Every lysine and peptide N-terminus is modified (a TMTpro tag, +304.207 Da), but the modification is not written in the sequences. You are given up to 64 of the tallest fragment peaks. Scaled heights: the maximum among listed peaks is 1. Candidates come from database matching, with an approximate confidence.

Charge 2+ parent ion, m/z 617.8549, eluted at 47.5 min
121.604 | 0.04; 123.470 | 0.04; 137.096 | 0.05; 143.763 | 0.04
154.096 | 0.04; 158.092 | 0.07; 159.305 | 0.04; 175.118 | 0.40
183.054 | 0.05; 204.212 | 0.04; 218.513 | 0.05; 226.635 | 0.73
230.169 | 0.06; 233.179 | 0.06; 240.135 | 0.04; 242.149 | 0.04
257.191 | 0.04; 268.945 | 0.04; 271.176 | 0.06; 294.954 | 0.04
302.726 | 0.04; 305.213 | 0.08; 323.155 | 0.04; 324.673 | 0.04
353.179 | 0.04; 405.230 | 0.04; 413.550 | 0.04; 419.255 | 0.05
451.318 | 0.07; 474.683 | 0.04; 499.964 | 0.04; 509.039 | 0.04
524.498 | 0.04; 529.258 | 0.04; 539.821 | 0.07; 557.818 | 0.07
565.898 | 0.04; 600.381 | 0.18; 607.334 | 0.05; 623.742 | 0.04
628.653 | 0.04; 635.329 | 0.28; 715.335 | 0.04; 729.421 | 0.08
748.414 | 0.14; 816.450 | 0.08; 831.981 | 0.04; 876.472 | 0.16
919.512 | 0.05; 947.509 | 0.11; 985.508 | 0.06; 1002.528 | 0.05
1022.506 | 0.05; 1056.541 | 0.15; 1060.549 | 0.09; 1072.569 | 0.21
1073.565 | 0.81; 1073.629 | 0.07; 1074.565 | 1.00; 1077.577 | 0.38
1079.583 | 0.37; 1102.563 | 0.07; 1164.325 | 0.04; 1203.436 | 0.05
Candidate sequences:
#1 NSELQALR [99%]
PTMs: only the fixed ones; Theoretical neutral mass: 1233.7002 Da; Error: -4.0 ppm; Cleavages seen: 7 of 7; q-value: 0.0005; Residues the ladder does not order: none
Assigned peaks: 175.12 = y(1), 635.33 = b(3), 600.38 = y(5), 876.47 = b(5), 748.41 = b(4), 947.51 = b(6), 305.21 = cleaved tag, 816.45 = y(7), 729.42 = y(6), 158.09 = y(1)-NH3, 271.18 = y(2)-NH3, 919.51 = a(6), 419.26 = b(1), 607.33 = a(3)

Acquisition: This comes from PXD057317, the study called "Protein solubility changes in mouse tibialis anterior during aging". Organism: Mus musculus. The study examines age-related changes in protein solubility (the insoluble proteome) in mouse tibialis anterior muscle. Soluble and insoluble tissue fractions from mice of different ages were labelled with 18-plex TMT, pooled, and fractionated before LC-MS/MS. Sample conditions: material: tibialis anterior muscle; fraction: 54. For digestion, trypsin was used. The instrument was Orbitrap Exploris 480, and the fragmentation method was HCD.